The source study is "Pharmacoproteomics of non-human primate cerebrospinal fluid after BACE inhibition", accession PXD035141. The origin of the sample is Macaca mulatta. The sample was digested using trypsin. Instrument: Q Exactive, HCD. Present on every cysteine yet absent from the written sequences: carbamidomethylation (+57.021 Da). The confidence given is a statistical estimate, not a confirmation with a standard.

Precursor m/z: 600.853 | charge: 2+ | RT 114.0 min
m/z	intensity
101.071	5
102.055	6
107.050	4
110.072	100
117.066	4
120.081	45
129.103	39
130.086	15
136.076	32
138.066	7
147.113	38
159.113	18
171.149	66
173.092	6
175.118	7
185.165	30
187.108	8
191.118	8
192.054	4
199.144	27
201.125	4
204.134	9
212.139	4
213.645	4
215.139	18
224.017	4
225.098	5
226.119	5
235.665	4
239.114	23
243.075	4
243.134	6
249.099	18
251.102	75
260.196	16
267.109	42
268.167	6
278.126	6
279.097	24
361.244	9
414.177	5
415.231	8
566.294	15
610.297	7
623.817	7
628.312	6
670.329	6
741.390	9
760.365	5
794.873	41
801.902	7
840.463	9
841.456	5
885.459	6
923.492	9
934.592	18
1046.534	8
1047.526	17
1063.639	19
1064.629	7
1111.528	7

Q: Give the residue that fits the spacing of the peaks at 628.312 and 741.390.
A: The gap is 113.078, which matches leucine or isoleucine (L/I), residue mass 113.084.

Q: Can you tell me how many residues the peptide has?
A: Number of residues: 10.

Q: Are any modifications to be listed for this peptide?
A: None to report.

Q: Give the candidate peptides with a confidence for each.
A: HEFTILVTLK [confident]

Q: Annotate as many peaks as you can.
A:
imm H	110.072
imm F	120.081
b2	267.109
y1-18	129.103
y1	147.113
a2	239.114
y9	1063.639
y8	934.592
b2-18	249.099
y2	260.196
y1-17	130.086
y3	361.244
b7	840.463
b6	741.390
b8-18	923.492
b5-18	610.297
b5	628.312
imm E	102.055
b3	414.177

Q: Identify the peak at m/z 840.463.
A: m/z 840.463 is b7: the first 7 residues (HEFTILV), charge 1+.

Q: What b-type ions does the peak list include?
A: b2, b3, b5, b6 and b7.